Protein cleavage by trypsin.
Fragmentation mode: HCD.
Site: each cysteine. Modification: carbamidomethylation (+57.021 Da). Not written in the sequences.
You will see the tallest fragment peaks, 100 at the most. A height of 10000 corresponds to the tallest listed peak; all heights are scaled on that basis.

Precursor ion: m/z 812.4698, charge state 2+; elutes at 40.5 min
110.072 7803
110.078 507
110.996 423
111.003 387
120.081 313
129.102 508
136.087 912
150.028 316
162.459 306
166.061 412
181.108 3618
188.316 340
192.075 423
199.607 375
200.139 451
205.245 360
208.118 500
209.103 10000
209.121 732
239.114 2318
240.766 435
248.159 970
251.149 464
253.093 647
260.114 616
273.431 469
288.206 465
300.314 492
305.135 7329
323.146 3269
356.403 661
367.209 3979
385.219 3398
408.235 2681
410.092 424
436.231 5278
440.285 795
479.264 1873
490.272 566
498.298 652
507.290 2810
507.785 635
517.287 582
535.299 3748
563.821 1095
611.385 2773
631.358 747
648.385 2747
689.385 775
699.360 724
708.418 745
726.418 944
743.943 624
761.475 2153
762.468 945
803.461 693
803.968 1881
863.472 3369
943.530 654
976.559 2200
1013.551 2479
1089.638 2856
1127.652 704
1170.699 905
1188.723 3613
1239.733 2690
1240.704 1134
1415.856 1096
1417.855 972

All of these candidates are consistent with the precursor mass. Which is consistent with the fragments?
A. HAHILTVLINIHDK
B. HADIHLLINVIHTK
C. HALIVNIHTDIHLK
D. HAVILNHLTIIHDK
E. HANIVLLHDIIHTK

E, HANIVLLHDIIHTK. Matched b and y ions stand at 4 for A, 9 for B, 9 for C, 7 for D and 22 for E.

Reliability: 99%
Peak assignments:
H immonium: 110.07
y1-H2O: 129.10
a2: 181.11
b2: 209.10
internal-HT: 239.11
y2: 248.16
internal-LH: 251.15
internal-HD: 253.09
b3-H2O: 305.14
b3: 323.15
y3-H2O: 367.21
y3: 385.22
a4: 408.24
b4: 436.23
internal-NIVL: 440.29
internal-LLHD: 479.26
y4: 498.30
b9++: 507.29
b5-H2O: 517.29
b5: 535.30
b10++: 563.82
y5: 611.39
b6-NH3: 631.36
b6: 648.39
y12++: 708.42
y6: 726.42
y13++: 743.94
b7: 761.48
precursor-H2O++: 803.46
precursor-NH3++: 803.97
y7: 863.47
y8: 976.56
b9: 1013.55
y9: 1089.64
y10-H2O: 1170.70
y10: 1188.72
b11: 1239.73
y12: 1415.86